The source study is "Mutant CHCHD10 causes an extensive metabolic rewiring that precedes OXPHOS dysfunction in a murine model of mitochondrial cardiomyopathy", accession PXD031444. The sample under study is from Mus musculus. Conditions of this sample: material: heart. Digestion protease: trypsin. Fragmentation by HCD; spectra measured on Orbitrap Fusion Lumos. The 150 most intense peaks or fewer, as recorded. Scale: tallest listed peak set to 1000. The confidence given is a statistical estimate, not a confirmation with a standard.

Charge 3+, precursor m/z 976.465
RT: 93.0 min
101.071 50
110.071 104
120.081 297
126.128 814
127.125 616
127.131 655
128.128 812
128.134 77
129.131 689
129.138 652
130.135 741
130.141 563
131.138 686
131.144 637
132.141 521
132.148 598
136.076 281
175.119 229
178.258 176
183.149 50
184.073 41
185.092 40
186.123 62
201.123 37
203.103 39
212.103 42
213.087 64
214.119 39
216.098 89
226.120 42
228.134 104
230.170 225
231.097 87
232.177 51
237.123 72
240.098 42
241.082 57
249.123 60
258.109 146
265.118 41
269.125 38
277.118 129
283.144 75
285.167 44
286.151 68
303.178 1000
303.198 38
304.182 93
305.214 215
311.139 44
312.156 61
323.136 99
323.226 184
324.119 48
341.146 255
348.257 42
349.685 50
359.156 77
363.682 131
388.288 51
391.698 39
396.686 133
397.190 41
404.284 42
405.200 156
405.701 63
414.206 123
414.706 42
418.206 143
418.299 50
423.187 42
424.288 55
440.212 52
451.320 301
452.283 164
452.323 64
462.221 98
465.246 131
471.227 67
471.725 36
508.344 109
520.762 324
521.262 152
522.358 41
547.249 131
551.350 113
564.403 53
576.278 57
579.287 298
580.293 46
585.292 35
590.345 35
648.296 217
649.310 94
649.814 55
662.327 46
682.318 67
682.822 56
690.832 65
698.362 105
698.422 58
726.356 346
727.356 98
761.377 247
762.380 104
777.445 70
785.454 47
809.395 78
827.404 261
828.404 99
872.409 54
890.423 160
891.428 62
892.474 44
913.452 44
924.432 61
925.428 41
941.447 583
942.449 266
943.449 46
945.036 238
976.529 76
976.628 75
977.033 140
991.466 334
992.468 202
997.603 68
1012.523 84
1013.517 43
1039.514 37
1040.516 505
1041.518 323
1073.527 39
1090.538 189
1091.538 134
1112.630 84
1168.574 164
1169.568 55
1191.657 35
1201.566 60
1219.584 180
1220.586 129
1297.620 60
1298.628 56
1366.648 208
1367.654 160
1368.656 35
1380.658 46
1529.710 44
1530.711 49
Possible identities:
- (+304.21)-C(+57.02)NFTNVQETYFEVTELTEDQR - secure
PTMs: a TMTpro tag on the N-terminus and carbamidomethylation on C1; Formula: C120[13C]7H192N30[15N]2O45S; Monoisotopic mass: 2926.3616 Da; Cleavages seen: 20 of 20; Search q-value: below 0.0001; Protein match: Titin (Ttn, A2ASS6); Position in protein: 27523-27543; Taxon: Mus musculus; Measured neutral mass: 2926.373 Da; Order not fixed by the main ion series: none
Fragment annotation:
101.071 → immonium Q
120.081 → immonium F
126.128 → reporter
127.125 → reporter
127.131 → reporter
128.128 → reporter
128.134 → reporter
129.131 → reporter
129.138 → reporter
130.135 → reporter
130.141 → reporter
131.138 → reporter
131.144 → reporter
132.141 → reporter
132.148 → reporter
136.076 → immonium Y
175.119 → y(1)
186.123 → internal NV-CO
201.123 → internal VT
203.103 → internal ET-CO
213.087 → internal ET-H2O
214.119 → internal NV
216.098 → internal TN
228.134 → internal VQ
231.097 → internal ET
237.123 → internal TY-CO
240.098 → internal QE-H2O
249.123 → internal FT
258.109 → internal QE
265.118 → internal TY
277.118 → internal FE
283.144 → internal YF-CO
285.167 → y(2)-H2O
286.151 → y(2)-NH3
303.178 → y(2)
304.182 → y(2) iso1
305.214 → tag ion
311.139 → internal YF
341.146 → internal QET-H2O
359.156 → internal QET
418.206 → y(3)
465.246 → b(1)
547.249 → y(4)
579.287 → b(2)
580.293 → b(2) iso1
648.296 → y(5)
698.362 → a(3)
726.356 → b(3)
727.356 → b(3) iso1
761.377 → y(6)
762.380 → y(6) iso1
809.395 → b(4)-H2O
827.404 → b(4)
828.404 → b(4) iso1
872.409 → y(7)-H2O
890.423 → y(7)
891.428 → y(7) iso1
913.452 → a(5)
941.447 → b(5)
942.449 → b(5) iso1
943.449 → b(5) iso2
991.466 → y(8)
992.468 → y(8) iso1
1012.523 → a(6)
1013.517 → a(6) iso1
1040.516 → b(6)
1041.518 → b(6) iso1
1090.538 → y(9)
1091.538 → y(9) iso1
1168.574 → b(7)
1169.568 → b(7) iso1
1201.566 → y(10)-H2O
1219.584 → y(10)
1220.586 → y(10) iso1
1297.620 → b(8)
1298.628 → b(8) iso1
1366.648 → y(11)
1367.654 → y(11) iso1
1368.656 → y(11) iso2
1380.658 → b(9)-H2O
1529.710 → y(12)
1530.711 → y(12) iso1